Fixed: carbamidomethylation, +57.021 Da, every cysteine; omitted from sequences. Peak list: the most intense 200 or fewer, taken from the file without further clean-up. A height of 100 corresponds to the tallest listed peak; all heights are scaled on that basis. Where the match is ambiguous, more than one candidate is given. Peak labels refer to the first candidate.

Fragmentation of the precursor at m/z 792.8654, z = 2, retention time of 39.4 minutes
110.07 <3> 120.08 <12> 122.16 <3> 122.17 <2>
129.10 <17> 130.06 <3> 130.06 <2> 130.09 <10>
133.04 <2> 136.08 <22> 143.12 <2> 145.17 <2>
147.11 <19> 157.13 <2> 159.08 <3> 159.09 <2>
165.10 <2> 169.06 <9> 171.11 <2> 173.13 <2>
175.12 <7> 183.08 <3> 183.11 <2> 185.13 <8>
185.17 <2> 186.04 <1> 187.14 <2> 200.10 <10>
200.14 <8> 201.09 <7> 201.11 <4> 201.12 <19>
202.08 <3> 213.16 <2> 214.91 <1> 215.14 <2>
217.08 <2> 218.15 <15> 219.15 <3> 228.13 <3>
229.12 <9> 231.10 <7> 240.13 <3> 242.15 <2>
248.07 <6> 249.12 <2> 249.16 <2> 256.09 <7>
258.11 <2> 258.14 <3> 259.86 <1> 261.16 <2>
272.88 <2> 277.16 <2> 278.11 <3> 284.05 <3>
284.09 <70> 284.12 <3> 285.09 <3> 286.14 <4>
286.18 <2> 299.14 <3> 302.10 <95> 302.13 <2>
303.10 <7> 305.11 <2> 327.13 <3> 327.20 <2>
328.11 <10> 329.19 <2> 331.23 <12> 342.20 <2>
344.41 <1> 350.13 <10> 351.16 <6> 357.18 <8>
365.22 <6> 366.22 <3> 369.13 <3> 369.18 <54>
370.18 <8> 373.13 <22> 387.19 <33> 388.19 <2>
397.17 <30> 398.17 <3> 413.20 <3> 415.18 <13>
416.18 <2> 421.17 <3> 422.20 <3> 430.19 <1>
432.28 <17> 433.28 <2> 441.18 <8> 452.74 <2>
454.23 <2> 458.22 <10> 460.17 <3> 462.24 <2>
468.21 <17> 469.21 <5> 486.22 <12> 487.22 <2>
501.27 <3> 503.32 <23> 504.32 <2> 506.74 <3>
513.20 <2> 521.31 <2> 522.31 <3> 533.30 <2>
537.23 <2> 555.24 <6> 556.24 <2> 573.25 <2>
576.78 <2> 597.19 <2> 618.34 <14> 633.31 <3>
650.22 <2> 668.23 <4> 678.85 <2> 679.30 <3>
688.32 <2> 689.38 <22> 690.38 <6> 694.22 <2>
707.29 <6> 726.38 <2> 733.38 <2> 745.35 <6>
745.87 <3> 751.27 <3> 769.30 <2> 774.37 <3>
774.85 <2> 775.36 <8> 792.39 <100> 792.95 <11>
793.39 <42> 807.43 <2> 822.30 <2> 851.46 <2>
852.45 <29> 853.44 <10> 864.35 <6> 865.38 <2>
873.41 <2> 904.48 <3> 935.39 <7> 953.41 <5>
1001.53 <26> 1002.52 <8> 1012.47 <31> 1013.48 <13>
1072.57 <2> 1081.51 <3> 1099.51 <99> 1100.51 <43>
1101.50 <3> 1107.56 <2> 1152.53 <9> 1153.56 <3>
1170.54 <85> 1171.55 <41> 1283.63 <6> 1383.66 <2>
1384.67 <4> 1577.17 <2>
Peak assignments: 147.11 y1 +K, 218.15 y2 +A, 331.23 y3 +L, 432.28 y4 +T, 503.32 y5 +A, 618.34 y6 +D, 689.38 y7 +A, 852.45 y8 +Y, 1012.47 y9 +C, 506.74 y9++, 1099.51 y10 +S, 1170.54 y11 +A, 1283.63 y12 +I, 302.10 b3 +EGD, 415.18 b4 +I, 486.22 b5 +A, 573.25 b6 +S, 129.10 y1-H2O, 130.09 y1-NH3, 200.14 y2-H2O, 201.12 y2-NH3, 1081.51 y10-H2O, 1152.53 y11-H2O, 633.31 y12-H2O++, 169.06 b2-H2O, 284.09 b3-H2O, 397.17 b4-H2O, 468.21 b5-H2O, 555.24 b6-H2O, 159.08 a2, 387.19 a4, 458.22 a5, 157.13 internal IA-CO, 185.13 internal IA, 187.14 internal TL-CO, 215.14 internal TL, 229.12 internal DI, 248.07 internal SC, 258.11 internal ADA, 286.14 internal GDI, 286.18 internal ATL, 350.13 internal YAD, 357.18 internal GDIA, 421.17 internal YADA, 133.04 imm(C(cam)), 136.08 imm(Y), 219.15 y2 iso1, 285.09 b3-H2O iso1, 303.10 b3 iso1, 388.19 a4 iso1, 398.17 b4-H2O iso1, 433.28 y4 iso1, 469.21 b5-H2O iso1, 504.32 y5 iso1, 556.24 b6-H2O iso1, 690.38 y7 iso1, 853.44 y8 iso1, 1013.48 y9 iso1, 1100.51 y10 iso1, 1171.55 y11 iso1
Best candidate: EGDIASCYADATLAK
Confidence in the match: high, 99%
Elemental formula: C66H105N17O26S; Intensity explained: 62%; Bonds covered: 12 of 14; Organism: Psylliodes chrysocephalus

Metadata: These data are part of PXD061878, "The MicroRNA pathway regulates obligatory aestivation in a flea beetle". Derived from Psylliodes chrysocephalus. Recorded for this sample: material: whole body, adult females (pool of 4). The enzyme used for digestion was trypsin. For these measurements the instrument was Q Exactive and fragmentation was done by HCD.